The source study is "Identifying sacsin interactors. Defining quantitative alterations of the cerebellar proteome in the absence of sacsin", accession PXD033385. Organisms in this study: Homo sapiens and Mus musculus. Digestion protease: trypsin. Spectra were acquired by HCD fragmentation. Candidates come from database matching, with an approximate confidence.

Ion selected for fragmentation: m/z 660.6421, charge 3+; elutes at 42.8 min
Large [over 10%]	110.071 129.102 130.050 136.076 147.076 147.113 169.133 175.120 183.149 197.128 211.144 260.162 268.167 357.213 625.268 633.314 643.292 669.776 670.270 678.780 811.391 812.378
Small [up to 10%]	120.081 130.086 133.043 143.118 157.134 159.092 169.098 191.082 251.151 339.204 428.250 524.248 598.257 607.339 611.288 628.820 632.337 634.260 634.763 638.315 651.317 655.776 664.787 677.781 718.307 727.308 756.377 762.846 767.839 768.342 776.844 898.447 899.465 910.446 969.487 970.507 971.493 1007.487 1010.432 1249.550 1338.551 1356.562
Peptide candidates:
1) W(diox)QNVHFHC(cam)SGAPVAPLQ - 0.25
Observed mass: 1978.904 Da
Labelled peaks:
| m/z | ion |
|---|---|
| 147.076 | y1 +Q |
| 260.162 | y2 +L |
| 357.213 | y3 +P |
| 428.250 | y4 +A |
| 1356.562 | b11 |
| 678.780 | b11 2+ |
| 727.308 | b12 2+ +P |
| 776.844 | b13 2+ +V |
| 130.050 | y1-NH3 |
| 339.204 | y3-H2O |
| 607.339 | y6-NH3 |
| 633.314 | y12-H2O 2+ |
| 634.260 | b10-H2O 2+ |
| 1338.551 | b11-H2O |
| 669.776 | b11-H2O 2+ |
| 670.270 | b11-NH3 2+ |
| 718.307 | b12-H2O 2+ |
| 767.839 | b13-H2O 2+ |
| 191.082 | a1 |
| 169.098 | internal AP |
| 169.133 | internal PV-CO |
| 183.149 | internal PL-CO |
| 197.128 | internal PV |
| 211.144 | internal PL |
| 268.167 | internal APV |
| 110.071 | imm. H |
| 120.081 | imm. F |
| 133.043 | imm. C(cam) |
| 159.092 | imm. W |
| 634.763 | b10-H2O 2+ iso1 |
| 768.342 | b13-H2O 2+ iso1 |